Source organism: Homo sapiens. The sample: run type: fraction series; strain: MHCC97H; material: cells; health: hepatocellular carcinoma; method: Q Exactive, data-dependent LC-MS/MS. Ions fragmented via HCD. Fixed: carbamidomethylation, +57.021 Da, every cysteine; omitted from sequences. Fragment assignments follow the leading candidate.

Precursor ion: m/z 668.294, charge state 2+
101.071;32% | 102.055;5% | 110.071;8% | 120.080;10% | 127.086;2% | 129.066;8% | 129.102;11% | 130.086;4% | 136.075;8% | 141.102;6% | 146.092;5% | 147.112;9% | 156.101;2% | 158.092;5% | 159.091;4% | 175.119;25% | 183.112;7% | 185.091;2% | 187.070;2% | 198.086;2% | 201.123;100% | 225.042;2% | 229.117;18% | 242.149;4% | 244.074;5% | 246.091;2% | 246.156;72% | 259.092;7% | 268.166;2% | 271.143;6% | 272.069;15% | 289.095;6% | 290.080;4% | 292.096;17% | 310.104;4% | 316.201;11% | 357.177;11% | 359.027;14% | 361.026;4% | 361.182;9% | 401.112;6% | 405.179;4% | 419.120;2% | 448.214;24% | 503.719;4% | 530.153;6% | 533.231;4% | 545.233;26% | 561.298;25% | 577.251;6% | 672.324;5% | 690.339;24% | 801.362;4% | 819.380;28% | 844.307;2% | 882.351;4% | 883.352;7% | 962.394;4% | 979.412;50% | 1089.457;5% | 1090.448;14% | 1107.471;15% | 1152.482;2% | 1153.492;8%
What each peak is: y1 = 175.12 | y2 = 246.16 | y3 = 361.18 | y4 = 448.21 | y5 = 561.30 | y6 = 690.34 | y7 = 819.38 | y8 = 979.41 | y9 = 1107.47 | b2 = 229.12 | b3 = 357.18 | y1-NH3 = 158.09 | y6-H2O = 672.32 | y8-NH3 = 962.39 | y9-H2O = 1089.46 | y9-H2O 2+ = 545.23 | a2 = 201.12 | int. DA = 187.07 | int. IQ = 242.15 | int. EE = 259.09 | int. CE-H2O = 272.07 | int. QC = 289.10 | int. CE = 290.08 | int. CEE-H2O = 401.11 | int. CEE = 419.12 | Imm-Q = 101.07 | Imm-E = 102.06
Best hit: DIQCEELSDAR
How sure: 99%
Chemical formula: C52H86N16O23S | Monoisotopic mass: 1334.5772 Da | Explained intensity: 71% | Observed mass: 1334.573 Da | Residues whose order the peaks leave open: D1-I2